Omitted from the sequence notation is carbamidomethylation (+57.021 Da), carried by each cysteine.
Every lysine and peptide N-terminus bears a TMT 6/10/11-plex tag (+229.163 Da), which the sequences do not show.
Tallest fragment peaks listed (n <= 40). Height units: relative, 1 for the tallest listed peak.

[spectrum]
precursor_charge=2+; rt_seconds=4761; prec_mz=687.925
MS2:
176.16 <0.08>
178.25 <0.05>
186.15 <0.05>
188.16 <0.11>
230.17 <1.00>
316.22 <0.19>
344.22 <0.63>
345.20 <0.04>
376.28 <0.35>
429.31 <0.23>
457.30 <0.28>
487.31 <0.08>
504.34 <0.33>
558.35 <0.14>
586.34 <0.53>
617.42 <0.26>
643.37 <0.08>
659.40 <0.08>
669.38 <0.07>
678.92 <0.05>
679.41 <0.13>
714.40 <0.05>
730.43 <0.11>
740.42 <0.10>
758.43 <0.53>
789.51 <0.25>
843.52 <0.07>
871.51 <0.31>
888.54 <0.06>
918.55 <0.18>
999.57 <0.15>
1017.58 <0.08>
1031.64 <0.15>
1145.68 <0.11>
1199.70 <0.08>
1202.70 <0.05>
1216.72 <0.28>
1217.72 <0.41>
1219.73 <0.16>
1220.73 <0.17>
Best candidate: NLETALQK
Confidence: 0.99
Calculated monoisotopic mass: 1373.8284 Da; Explained intensity: 76%; Backbone bonds with an ion: 6 of 7; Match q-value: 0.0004; Species: Desulfitobacterium hafniense
Explained peaks: {"whole tag": 230.17, "a_1": 316.22, "b_1": 344.22, "y_1": 376.28, "a_2": 429.31, "b_2": 457.30, "y_2-NH3": 487.31, "y_2": 504.34, "a_3": 558.35, "b_3": 586.34, "y_3": 617.42, "b_4-H2O": 669.38, "parent-H2O(2+)": 678.92, "parent-NH3(2+)": 679.41, "a_5": 730.43, "b_5-H2O": 740.42, "b_5": 758.43, "y_5": 789.51, "a_6": 843.52, "b_6": 871.51, "y_6": 918.55, "b_7": 999.57, "y_7": 1031.64}

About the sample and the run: Sample from Desulfitobacterium hafniense DCB-2. Experimental condition: strain: DCB-2; material: cells; extract: OFF-Gel peptide fraction; fraction: 07. Proteins were proteolysed with trypsin. Run on Orbitrap Fusion Lumos, fragmented with HCD.